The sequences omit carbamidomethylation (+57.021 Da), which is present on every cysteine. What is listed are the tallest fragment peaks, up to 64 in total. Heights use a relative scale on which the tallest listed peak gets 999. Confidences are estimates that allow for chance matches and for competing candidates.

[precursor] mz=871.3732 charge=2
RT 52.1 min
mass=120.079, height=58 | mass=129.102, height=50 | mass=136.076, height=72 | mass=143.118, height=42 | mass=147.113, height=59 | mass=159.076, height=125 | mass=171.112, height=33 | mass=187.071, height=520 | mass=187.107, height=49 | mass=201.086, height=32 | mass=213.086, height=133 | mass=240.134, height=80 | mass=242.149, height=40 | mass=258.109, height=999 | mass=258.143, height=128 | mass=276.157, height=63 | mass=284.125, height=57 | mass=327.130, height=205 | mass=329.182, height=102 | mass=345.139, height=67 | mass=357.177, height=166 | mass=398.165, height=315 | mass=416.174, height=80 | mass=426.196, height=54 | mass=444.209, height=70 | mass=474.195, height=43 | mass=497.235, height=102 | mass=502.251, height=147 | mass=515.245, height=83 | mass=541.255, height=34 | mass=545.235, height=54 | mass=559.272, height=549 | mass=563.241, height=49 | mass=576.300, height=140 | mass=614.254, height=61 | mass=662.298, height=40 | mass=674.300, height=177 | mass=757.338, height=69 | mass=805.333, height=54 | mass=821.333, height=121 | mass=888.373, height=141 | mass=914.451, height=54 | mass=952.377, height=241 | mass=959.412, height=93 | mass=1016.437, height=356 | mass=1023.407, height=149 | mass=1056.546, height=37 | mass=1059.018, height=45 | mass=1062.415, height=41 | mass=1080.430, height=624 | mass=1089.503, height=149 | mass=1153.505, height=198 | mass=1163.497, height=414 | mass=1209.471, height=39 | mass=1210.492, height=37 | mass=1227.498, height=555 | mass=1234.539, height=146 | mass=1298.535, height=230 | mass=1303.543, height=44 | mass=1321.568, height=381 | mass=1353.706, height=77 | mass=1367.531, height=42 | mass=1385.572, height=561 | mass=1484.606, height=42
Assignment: DAAVSAFGAMM(+15.99)DGPEEK
Match probability: 0.70
Next best: DAAVSAFGAM(+15.99)MDGPEEK, probability 0.30
The fragments leave the site open.
Assignments for the first candidate: F immonium (120.079), y1-H2O (129.102), int AV-CO (143.118), y1 (147.113), a2 (159.076), int AV (171.112), b2 (187.071), int VS (187.107), int AAV (242.149), b3 (258.109), y2-H2O (258.143), y2 (276.157), int GPE (284.125), a4 (329.182), b4 (357.177), b5-H2O (426.196), b5 (444.209), b6-H2O (497.235), y4 (502.251), b6 (515.245), y5-H2O (541.255), y5 (559.272), y11 2+ (614.254), y6 (674.300), y7-CH4SO (757.338), y7 (821.333), y8-CH4SO (888.373), y8 (952.377), y9-CH4SO (959.412), y10-CH4SO (1016.437), y9 (1023.407), y10-H2O (1062.415), y10 (1080.430), y11-CH4SO (1163.497), y11 (1227.498), y12-CH4SO (1234.539), y12 (1298.535), y13-CH4SO (1321.568), y13 (1385.572)

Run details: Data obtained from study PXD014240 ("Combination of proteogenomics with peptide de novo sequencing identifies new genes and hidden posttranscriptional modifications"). The sample was taken from Sordaria macrospora. The protein sample was treated with trypsin for digestion.